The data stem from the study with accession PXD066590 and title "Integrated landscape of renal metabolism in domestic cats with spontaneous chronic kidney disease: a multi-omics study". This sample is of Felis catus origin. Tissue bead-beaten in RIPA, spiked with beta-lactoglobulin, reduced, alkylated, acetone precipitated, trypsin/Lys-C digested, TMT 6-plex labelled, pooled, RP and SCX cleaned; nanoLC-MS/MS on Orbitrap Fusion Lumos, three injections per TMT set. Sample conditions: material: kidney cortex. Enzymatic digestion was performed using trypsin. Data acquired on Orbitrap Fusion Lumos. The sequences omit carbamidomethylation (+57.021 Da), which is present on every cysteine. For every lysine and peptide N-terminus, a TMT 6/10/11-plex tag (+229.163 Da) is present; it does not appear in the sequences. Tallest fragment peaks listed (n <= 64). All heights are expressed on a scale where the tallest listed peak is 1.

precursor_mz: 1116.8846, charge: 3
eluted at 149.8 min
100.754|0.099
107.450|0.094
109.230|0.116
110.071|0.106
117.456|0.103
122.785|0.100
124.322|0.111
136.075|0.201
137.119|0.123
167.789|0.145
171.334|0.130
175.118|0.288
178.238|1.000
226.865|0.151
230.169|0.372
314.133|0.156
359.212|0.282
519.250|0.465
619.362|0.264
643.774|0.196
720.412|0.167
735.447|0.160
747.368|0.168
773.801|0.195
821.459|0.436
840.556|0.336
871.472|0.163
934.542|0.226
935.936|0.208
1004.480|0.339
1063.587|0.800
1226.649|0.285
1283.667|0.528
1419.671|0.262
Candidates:
#1 EIFTTLEYGPVPESHACALAWLDTQDR (near certain)
Calculated monoisotopic mass: 3347.6335 Da
Error: -0.5 ppm
Explained intensity: 61%
Backbone bonds with an ion: 13 of 26
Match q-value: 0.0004
Source protein: Aldehyde dehydrogenase domain-containing protein (ALDH16A1, A0ABI7Z6V8)
Matched peaks:
100.754|0.099 unassigned
107.450|0.094 unassigned
109.230|0.116 unassigned
110.071|0.106 imm. H
117.456|0.103 unassigned
122.785|0.100 unassigned
124.322|0.111 unassigned
136.075|0.201 imm. Y
137.119|0.123 unassigned
167.789|0.145 unassigned
171.334|0.130 unassigned
175.118|0.288 y1
178.238|1.000 unassigned
226.865|0.151 unassigned
230.169|0.372 cleaved tag
314.133|0.156 internal PES
359.212|0.282 b1
519.250|0.465 y4
619.362|0.264 b3
643.774|0.196 unassigned
720.412|0.167 b4
735.447|0.160 unassigned
747.368|0.168 y6
773.801|0.195 unassigned
821.459|0.436 b5
840.556|0.336 unassigned
871.472|0.163 unassigned
934.542|0.226 b6
935.936|0.208 unassigned
1004.480|0.339 y8
1063.587|0.800 b7
1226.649|0.285 b8
1283.667|0.528 b9
1419.671|0.262 y12